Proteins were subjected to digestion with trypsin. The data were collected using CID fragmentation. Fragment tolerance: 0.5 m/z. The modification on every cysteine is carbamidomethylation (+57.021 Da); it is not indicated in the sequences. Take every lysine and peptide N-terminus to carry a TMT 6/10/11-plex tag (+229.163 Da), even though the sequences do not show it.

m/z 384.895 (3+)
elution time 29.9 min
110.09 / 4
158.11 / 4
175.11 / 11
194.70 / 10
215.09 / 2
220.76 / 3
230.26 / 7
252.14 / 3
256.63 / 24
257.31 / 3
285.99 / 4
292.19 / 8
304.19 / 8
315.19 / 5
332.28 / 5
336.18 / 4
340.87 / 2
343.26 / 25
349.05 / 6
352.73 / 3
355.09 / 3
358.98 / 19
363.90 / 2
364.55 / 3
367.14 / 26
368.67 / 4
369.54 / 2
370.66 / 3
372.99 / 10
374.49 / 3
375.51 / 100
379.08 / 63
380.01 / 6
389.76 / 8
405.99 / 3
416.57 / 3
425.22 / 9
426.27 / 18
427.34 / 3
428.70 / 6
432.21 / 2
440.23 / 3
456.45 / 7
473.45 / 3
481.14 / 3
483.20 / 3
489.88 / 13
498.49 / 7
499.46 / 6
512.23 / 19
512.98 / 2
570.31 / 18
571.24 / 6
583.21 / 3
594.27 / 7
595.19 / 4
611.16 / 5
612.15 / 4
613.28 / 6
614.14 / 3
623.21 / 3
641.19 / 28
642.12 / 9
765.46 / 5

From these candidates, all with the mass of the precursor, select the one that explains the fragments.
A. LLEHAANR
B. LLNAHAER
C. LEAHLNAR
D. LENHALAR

LLNAHAER, choice B. Count of matched b and y ions: 6 for A, 16 for B, 6 for C and 6 for D.

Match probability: 99%
Explained peaks:
imm H	110.09
y1-17	158.11
y1	175.11
y4^2	256.63
y5^2	292.19
y2	304.19
b1	343.26
parent-18^3	379.08
b5^2	389.76
b6^2	425.22
b2	456.45
b7^2	489.88
y4	512.23
b3	570.31
b3+i	571.24
y5	583.21